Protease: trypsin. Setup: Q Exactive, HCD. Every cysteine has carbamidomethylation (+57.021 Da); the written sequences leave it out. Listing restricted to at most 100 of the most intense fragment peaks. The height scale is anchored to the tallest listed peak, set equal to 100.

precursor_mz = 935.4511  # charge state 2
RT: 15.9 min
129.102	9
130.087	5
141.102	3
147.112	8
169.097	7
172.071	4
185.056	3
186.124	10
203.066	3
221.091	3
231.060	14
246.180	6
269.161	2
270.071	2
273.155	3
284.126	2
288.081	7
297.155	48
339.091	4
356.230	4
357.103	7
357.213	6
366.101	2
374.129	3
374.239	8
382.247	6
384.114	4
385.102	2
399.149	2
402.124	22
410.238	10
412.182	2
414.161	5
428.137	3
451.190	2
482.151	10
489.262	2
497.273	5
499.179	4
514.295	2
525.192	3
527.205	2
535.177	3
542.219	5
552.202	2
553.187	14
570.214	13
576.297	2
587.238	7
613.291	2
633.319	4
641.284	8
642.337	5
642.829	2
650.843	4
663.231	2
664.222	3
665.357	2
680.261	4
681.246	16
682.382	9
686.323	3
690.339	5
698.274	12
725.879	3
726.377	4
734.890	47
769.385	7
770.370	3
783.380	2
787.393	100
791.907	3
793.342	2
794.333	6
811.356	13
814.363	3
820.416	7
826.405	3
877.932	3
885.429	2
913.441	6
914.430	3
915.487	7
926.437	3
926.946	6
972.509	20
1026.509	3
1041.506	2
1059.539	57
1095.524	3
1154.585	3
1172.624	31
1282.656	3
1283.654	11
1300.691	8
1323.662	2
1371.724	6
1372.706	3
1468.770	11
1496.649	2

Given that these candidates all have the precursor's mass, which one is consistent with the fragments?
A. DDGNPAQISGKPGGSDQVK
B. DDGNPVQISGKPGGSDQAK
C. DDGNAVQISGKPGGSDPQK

The answer is A, DDGNPAQISGKPGGSDQVK. Series b and y, matched ions: 28 for A, 13 for B and 9 for C.

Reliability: confident
Ion assignments: 147.11 = y1 +K | 246.18 = y2 +V | 374.24 = y3 +Q | 489.26 = y4 +D | 576.30 = y5 +S | 633.32 = y6 +G | 690.34 = y7 +G | 787.39 = y8 +P | 915.49 = y9 +K | 972.51 = y10 +G | 1059.54 = y11 +S | 1172.62 = y12 +I | 1300.69 = y13 +Q | 650.84 = y13^2 | 1371.72 = y14 +A | 1468.77 = y15 +P | 734.89 = y15^2 | 791.91 = y16^2 +N | 820.42 = y17^2 +G | 877.93 = y18^2 +D | 231.06 = b2 +DD | 288.08 = b3 +G | 402.12 = b4 +N | 499.18 = b5 +P | 570.21 = b6 +A | 698.27 = b7 +Q | 811.36 = b8 +I | 1496.65 = b16 | 129.10 = y1-H2O | 130.09 = y1-NH3 | 356.23 = y3-H2O | 357.21 = y3-NH3 | 769.39 = y8-H2O | 770.37 = y8-NH3 | 1283.65 = y13-NH3 | 642.34 = y13-NH3^2 | 725.88 = y15-H2O^2 | 726.38 = y15-NH3^2 | 270.07 = b3-H2O | 384.11 = b4-H2O | 385.10 = b4-NH3 | 482.15 = b5-NH3 | 552.20 = b6-H2O | 553.19 = b6-NH3 | 680.26 = b7-H2O | 681.25 = b7-NH3 | 793.34 = b8-H2O | 794.33 = b8-NH3 | 203.07 = a2 | 374.13 = a4 | 542.22 = a6 | 926.44 = precursor-H2O^2 | 141.10 = PA-CO internal | 169.10 = PA internal | 172.07 = GN internal | 186.12 = GK internal | 273.16 = SGK internal | 297.16 = PAQ internal | 410.24 = PAQI internal | 414.16 = PGGSD internal | 497.27 = PAQIS internal | 926.95 = precursor-H2O^2 iso1